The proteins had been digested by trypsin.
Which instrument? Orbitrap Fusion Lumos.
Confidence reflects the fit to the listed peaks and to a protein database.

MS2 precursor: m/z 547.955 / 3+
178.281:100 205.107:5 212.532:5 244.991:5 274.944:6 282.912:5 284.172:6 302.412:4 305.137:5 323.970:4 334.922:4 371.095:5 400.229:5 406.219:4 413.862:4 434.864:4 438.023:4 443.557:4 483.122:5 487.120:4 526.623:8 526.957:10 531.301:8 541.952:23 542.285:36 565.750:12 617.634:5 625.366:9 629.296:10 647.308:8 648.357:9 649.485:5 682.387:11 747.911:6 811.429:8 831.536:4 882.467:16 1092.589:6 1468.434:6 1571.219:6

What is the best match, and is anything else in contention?
M[+15.9949]TVADIIAEGLDIHK
Reliability: 99%

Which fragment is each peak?
542.285 is prec-H2O^3+ 13C | 541.952 is prec-H2O^3+ | 882.467 is y8 | 682.387 is y6 | 629.296 is b6-H2O | 526.957 is prec-CH4SO^3+ 13C | 625.366 is y5 | 811.429 is y7 | 647.308 is b6 | 526.623 is prec-CH4SO^3+ | 747.911 is y14^2+ | 284.172 is y2 | 406.219 is y7^2+

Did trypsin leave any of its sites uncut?
The peptide contains none.